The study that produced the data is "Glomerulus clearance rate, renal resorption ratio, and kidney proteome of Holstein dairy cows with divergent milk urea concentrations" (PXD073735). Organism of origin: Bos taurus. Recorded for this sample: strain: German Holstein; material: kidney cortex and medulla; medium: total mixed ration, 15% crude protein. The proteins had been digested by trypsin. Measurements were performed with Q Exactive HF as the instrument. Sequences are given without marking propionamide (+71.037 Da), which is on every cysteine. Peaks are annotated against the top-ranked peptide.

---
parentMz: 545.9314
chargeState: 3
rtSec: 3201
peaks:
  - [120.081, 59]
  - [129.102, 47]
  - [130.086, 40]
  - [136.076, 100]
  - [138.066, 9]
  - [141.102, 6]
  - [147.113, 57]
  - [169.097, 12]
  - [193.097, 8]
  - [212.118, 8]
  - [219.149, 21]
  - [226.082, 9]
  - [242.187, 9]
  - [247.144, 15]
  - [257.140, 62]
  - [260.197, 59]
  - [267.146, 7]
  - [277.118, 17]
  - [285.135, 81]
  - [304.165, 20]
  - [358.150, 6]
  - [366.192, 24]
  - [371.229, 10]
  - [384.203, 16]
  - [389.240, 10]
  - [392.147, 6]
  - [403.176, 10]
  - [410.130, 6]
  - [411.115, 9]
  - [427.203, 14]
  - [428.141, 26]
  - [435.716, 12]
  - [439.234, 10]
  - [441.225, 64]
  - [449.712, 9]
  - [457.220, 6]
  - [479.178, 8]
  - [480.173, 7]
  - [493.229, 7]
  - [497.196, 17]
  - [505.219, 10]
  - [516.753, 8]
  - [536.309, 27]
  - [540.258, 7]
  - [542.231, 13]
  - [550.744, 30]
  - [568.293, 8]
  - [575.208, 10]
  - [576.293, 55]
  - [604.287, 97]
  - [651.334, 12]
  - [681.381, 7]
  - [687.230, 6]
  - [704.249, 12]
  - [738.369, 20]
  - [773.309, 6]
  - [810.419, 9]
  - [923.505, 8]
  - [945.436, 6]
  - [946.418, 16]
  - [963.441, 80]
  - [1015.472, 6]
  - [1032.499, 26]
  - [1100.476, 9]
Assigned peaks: 147.113 y1, 260.197 y2, 389.240 y3, 536.309 y4, 651.334 y5, 738.369 y6, 1032.499 y9, 516.753 y9²⁺, 285.135 b2, 384.203 b3, 441.225 b4, 604.287 b5, 449.712 b8²⁺, 493.229 b9²⁺, 1100.476 b10, 550.744 b10²⁺, 129.102 y1-H2O, 130.086 y1-NH3, 242.187 y2-H2O, 371.229 y3-H2O, 1015.472 y9-NH3, 366.192 b3-H2O, 542.231 b10-NH3²⁺, 257.140 a2, 576.293 a5, 540.258 p-NH3³⁺, 219.149 internal FV-CO, 247.144 internal FV, 277.118 internal FE, 304.165 internal FVG, 392.147 internal DFE, 479.178 internal SDFE, 497.196 internal PT[Dehydrated]NSD, 120.081 immonium F, 136.076 immonium Y
Top hit: HFVGYPT[Dehydrated]NSDFELK (high)
Elemental formula: C77H106N18O22 | Bond coverage: 10 of 13 | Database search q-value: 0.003 | Protein's organism: Bos taurus